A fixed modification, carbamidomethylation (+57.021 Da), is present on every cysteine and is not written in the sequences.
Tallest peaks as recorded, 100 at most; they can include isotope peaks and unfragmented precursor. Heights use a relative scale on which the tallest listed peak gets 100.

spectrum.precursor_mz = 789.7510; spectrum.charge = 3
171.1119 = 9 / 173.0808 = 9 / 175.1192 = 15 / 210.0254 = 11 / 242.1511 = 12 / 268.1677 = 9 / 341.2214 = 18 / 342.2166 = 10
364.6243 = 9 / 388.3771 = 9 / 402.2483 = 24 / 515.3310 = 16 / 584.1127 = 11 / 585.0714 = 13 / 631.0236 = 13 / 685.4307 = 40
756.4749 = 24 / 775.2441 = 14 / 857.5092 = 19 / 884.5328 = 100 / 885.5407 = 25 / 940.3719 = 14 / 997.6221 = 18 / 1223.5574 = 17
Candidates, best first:
* VALGCGHDNEGLFIGAAGLLGLGR | 90%
PTMs: only the fixed ones; Chemical formula: C103H167N31O31S; Calculated monoisotopic mass: 2366.2165 Da; Explained intensity: 69%; Bond coverage: 10 of 23; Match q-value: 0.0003; Protein: Peptidase A1 domain-containing protein (LOC100794269, I1NCM4); Protein positions: 235-258; Species: Glycine max; Neutral mass: 2366.231 Da; Order not fixed by the main ion series: V1-A2, L3-G4, C5-L12, G15-A16, G18-L19, G21-G23
Peak assignments:
175.1192 → y1
402.2483 → y4
515.3310 → y5
685.4307 → y7
756.4749 → y8
884.5328 → y10
997.6221 → y11
171.1119 → b2
341.2214 → b4
1223.5574 → b12
242.1511 → int ALG
885.5407 → y10 13C

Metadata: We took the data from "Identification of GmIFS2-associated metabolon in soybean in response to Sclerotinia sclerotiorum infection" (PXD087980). In terms of species, the sample is from Glycine max. Recorded for this sample: strain: Williams 82; material: stem; genotype: GmIFS2-YFP transgenic; treatment: Sclerotinia sclerotiorum infection; extract: anti-GFP co-immunoprecipitation. Protease for the digest: trypsin. MS used: Q Exactive.